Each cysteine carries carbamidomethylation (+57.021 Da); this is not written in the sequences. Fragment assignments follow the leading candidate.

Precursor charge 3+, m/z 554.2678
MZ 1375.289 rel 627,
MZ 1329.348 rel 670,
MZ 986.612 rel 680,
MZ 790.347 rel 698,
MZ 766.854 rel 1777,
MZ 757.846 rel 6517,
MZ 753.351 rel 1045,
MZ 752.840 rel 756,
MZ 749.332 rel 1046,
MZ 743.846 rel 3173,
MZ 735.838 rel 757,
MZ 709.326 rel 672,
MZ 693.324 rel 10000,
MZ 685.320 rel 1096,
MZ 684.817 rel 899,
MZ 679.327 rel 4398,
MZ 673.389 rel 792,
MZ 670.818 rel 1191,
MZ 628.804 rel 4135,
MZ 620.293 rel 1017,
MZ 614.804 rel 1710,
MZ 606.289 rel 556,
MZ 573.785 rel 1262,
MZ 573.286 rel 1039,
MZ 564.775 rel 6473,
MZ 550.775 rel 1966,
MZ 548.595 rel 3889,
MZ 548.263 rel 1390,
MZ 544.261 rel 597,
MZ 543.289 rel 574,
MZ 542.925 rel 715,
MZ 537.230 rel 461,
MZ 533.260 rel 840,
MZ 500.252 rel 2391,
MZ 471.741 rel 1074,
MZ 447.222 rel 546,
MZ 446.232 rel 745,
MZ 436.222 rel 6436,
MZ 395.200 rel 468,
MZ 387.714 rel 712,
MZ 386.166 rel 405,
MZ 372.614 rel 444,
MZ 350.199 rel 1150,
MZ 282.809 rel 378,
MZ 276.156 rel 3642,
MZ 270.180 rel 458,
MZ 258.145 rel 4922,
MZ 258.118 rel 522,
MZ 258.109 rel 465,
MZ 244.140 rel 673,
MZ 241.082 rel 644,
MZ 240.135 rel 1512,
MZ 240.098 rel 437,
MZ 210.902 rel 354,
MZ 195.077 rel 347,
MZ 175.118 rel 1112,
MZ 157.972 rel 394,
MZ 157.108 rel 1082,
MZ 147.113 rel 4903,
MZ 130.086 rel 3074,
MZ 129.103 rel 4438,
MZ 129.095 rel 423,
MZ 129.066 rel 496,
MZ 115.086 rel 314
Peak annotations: 147.113 y1 +K; 276.156 y2 +E; 533.260 y4 +QE; 709.326 y13++; 752.840 y14++ +S; 244.140 b2 +RS; 543.289 b5 +PTT; 350.199 b6++ +R; 436.222 b8++ +GD; 471.741 b9++ +A; 500.252 b10++ +G; 564.775 b11++ +E; 628.804 b12++ +Q; 693.324 b13++ +E; 757.846 b14++ +E; 129.103 y1-H2O; 130.086 y1-NH3; 258.145 y2-H2O; 743.846 y14-H2O++; 620.293 b12-NH3++; 684.817 b13-NH3++; 749.332 b14-NH3++; 548.263 prec-H2O+++; 548.595 prec-NH3+++; 129.066 internal-AG; 240.098 internal-EQ-H2O; 258.109 internal-EQ; 386.166 internal-AGEQ; 685.320 b13-NH3++ M+1
Peptide call: RSPTTRGDAGEQEEK (confidence 0.99)
PTMs: none | Chemical formula: C65H109N23O28 | Theoretical neutral mass: 1659.7812 Da | Precursor error: +0.2 ppm | Bond coverage: 11 of 14 | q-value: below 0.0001 | Source protein: Uncharacterized protein KIAA0513 (Kiaa0513, Q8R0A7) | Residues: 318-332 | Organism: Mus musculus

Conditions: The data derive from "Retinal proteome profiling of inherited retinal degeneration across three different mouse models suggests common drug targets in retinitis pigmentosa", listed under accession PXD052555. The analysed material came from Mus musculus. Sample details: material: retina; genotype: wild type; health: healthy; time: postnatal day 38; setting: dark rearing to postnatal day 28, then cyclic light rearing for 9 days; sex: female. Proteins were cut into peptides with trypsin. Tandem mass spectra were obtained on Q Exactive by means of HCD fragmentation.